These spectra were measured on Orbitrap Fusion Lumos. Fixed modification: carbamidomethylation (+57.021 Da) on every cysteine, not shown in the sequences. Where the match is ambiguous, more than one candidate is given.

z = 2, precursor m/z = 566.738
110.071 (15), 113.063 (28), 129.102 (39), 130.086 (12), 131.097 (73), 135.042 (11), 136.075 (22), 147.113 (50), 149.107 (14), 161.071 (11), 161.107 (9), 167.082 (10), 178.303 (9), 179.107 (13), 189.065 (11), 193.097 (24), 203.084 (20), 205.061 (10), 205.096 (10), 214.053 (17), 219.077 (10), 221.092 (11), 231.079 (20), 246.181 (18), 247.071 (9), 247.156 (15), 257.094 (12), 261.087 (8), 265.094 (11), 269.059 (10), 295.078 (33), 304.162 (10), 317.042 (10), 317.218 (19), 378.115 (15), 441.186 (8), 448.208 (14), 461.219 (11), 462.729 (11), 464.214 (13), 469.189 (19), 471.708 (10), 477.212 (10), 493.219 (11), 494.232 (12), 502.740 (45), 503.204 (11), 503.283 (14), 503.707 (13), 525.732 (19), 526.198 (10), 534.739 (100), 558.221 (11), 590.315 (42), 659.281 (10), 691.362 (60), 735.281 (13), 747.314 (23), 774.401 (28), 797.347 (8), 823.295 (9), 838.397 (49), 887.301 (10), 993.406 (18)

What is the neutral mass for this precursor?
1131.461 Da, the result of (m/z minus 1.00728) times 2.

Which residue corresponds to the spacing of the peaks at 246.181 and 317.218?
Gap 71.037: alanine (A), residue mass 71.037.

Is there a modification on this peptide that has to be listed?
Yes, it is modified: oxidation on M1, oxidation on M2 and oxidation on M3.

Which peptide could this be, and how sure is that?
M[Oxidation]M[Oxidation]M[Oxidation]TSGEAVK - 99%

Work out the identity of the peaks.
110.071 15 ?
113.063 28 ?
129.102 39 y1-H2O
130.086 12 y1-NH3
131.097 73 ?
135.042 11 ?
136.075 22 ?
147.113 50 y1
149.107 14 ?
161.071 11 ?
161.107 9 ?
167.082 10 ?
178.303 9 ?
179.107 13 ?
189.065 11 ?
193.097 24 ?
203.084 20 ?
205.061 10 ?
205.096 10 ?
214.053 17 ?
219.077 10 ?
221.092 11 ?
231.079 20 b2-CH4SO
246.181 18 y2
247.071 9 ?
247.156 15 ?
257.094 12 ?
261.087 8 ?
265.094 11 ?
269.059 10 ?
295.078 33 b2
304.162 10 ?
317.042 10 ?
317.218 19 y3
378.115 15 b3-CH4SO
441.186 8 ?
448.208 14 ?
461.219 11 y9-CH4SO^2
462.729 11 ?
464.214 13 ?
469.189 19 ?
471.708 10 ?
477.212 10 ?
493.219 11 y9^2
494.232 12 ?
502.740 45 ?
503.204 11 ?
503.283 14 y5
503.707 13 ?
525.732 19 ?
526.198 10 ?
534.739 100 precursor-CH4SO^2
558.221 11 precursor-NH3^2
590.315 42 y6
659.281 10 ?
691.362 60 y7
735.281 13 ?
747.314 23 ?
774.401 28 y8-CH4SO
797.347 8 ?
823.295 9 b8-CH4SO
838.397 49 y8
887.301 10 b8
993.406 18 ?

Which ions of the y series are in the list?
y1, y2, y3, y5, y6, y7, y8 and y9.

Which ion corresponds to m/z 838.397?
The ion at m/z 838.397 is y8, corresponding to the last 8 residues (MTSGEAVK), charge 1+.

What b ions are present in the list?
b2 and b8.

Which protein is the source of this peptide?
ADP,ATP carrier protein 2, mitochondrial (AAC2, P40941), residues 318 to 327; number of other genes with the same peptide: 2.